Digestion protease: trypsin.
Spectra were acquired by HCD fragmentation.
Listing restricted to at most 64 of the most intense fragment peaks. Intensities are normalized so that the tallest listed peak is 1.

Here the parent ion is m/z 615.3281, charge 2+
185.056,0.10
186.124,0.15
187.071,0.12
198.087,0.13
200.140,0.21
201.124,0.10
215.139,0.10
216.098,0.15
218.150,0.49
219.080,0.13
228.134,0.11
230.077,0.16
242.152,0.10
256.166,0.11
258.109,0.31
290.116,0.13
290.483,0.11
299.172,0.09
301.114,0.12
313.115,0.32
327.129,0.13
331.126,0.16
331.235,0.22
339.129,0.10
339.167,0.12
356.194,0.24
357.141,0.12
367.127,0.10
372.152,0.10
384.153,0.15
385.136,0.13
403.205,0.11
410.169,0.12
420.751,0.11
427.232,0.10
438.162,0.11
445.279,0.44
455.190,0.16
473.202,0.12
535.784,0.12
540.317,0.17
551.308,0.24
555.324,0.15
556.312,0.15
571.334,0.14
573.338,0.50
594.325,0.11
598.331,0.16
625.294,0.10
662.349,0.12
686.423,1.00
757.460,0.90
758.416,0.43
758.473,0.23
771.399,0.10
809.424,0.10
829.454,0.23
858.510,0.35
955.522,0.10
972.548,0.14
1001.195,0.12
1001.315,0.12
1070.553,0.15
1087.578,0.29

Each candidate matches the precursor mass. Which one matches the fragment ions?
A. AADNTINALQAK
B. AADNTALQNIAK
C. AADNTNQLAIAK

Choice B (AADNTALQNIAK).

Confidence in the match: high, 99%
What each peak is: y2 (218.150); y3 (331.235); y4 (445.279); y5 (573.338); y6 (686.423); y7 (757.460); y8 (858.510); y9 (972.548); y10 (1087.578); b3 (258.109); b4 (372.152); b5 (473.202); y2-H2O (200.140); y2-NH3 (201.124); y5-NH3 (556.312); y8-H2O++ (420.751); y9-NH3 (955.522); y10-NH3 (1070.553); y10-NH3++ (535.784); b5-H2O (455.190); int. AD (187.071); int. NT-H2O (198.087); int. NT (216.098); int. NI (228.134); int. DN (230.077); int. LQ (242.152); int. NIA (299.172); int. ADN (301.114); int. DNT-H2O (313.115); int. DNT (331.126); int. LQN (356.194); int. ALQN (427.232)